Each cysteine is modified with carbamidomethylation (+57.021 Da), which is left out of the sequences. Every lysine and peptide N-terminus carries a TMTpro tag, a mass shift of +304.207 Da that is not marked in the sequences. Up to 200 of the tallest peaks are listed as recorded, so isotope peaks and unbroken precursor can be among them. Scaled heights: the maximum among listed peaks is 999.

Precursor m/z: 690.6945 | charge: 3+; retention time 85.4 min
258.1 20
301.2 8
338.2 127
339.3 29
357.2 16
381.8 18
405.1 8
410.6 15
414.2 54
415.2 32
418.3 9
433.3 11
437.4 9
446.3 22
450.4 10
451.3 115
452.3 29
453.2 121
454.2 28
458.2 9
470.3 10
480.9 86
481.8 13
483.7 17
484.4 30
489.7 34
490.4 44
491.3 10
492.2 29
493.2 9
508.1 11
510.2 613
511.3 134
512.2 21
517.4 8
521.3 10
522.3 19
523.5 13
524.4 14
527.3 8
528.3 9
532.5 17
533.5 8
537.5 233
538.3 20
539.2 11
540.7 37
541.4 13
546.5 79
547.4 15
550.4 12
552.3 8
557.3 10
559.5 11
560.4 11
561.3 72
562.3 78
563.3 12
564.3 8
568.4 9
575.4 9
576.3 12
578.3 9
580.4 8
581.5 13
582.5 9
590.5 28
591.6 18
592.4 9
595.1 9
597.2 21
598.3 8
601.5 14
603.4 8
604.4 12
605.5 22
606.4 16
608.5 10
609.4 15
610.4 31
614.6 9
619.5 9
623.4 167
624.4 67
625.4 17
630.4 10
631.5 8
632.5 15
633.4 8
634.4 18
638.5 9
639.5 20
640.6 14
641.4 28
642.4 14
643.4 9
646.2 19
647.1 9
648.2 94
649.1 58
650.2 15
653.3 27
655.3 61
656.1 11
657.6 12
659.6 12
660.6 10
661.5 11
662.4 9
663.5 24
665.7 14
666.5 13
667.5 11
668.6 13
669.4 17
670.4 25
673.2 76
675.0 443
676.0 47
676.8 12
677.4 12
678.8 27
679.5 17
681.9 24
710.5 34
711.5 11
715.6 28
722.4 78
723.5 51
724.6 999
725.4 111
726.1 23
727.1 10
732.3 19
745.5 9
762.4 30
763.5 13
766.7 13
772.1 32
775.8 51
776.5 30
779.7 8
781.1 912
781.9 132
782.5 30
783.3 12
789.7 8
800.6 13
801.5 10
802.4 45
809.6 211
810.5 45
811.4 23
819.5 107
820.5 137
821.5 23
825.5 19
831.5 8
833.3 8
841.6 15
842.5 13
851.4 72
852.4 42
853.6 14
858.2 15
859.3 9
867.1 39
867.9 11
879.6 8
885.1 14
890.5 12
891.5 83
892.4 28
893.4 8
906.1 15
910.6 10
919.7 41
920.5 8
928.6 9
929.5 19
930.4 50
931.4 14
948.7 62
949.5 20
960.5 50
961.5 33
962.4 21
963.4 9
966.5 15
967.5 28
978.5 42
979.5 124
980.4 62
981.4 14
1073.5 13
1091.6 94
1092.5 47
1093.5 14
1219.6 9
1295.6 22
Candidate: QSELESIQEVLGDYR
Confidence: 99%
Modified residues: only the fixed ones; Formula: C83[13C]7H145N21[15N]2O32; Monoisotopic mass: 2069.0602 Da; Explained intensity: 55%; Protein: Microtubule-actin cross-linking factor 1, isoforms 1/2/3/4/5 (MACF1, Q9UPN3); Location: 1267-1281; Protein's organism: Homo sapiens; Precursor neutral mass: 2069.062 Da; Order not fixed by the main ion series: S2-L4, Y14-R15
Peak identities:
ion	m/z
b10(2+)	724.6
b11(2+)	781.1
y4	510.2
b9(2+)	675.0
b7-18(2+)	537.5
b12(2+)	809.6
y5	623.4
y4 iso1	511.3
y2	338.2
y8	979.5
y3	453.2
y14(2+)	819.5
b7	1091.6
b5	891.5
y6	722.4
y7	851.4
y5 iso1	624.4
y8 iso1	980.4
b6-18	960.5
b6	978.5
y7 iso1	852.4
b4	762.4
y3 iso1	454.2
y10(2+)	590.5
b5 iso1	892.4
b4 iso1	763.5

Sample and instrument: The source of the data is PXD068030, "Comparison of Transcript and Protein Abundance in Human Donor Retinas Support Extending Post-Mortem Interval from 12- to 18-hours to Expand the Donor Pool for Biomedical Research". Sample: Homo sapiens. Recorded for this sample: material: retina (macular punch inferior to fovea); mixed in multiplex: post-mortem interval 12 h and 18 h, 7 donors; fraction: high pH fraction 21% acetonitrile. The proteins were cleaved with trypsin. Instrument: Orbitrap Eclipse; fragmentation: CID. Fragments were measured at unit resolution, so match them within 0.5 m/z.